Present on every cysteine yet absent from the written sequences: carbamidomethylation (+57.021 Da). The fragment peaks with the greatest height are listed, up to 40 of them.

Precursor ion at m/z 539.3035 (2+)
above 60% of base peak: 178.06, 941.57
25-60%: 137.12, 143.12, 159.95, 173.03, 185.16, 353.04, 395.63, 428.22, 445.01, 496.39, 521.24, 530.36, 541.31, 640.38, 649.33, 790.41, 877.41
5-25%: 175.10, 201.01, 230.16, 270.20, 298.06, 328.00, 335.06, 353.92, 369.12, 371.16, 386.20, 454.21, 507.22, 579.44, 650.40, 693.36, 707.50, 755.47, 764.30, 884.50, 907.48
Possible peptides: {"K[Label:13C(6)15N(2)]GEDVLGSVR[Label:13C(6)15N(4)]": "99%"}
Formula: C32[13C]12H78N8[15N]6O16; Calculated mass: 1076.5945 Da; Precursor mass error: -1.9 ppm; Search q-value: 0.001; Source protein: Methionine--tRNA ligase, cytoplasmic (MARS1, P56192); Location: 109-118; Organism: Homo sapiens; Order not shown by the fragments: S8-V9
Assigned peaks: y(1) at 185.16; y(3) at 371.16; y(4) at 428.22; prec-H2O++ at 530.36; y(5) at 541.31; y(6) at 640.38; b(6) at 650.40; b(7) at 707.50; y(7) at 755.47; y(8) at 884.50; y(9) at 941.57

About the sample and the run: Material from Homo sapiens was analysed. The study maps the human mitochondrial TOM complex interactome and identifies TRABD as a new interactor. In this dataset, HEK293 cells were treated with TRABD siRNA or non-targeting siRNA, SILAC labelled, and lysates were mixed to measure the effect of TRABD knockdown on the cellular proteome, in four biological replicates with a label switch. Recorded for this sample: strain: HEK293 Flp-In T-REx; material: whole cell lysate; medium: SILAC DMEM high glucose with 10% dialyzed FBS; time: 72 h after siRNA transfection; silac mix: TRABD siRNA versus non-targeting siRNA. The peptides come from proteins digested with trypsin. The mass spectrometer used was Orbitrap Ascend, with HCD as the fragmentation method. Expect fragment mass errors of up to 0.5 m/z.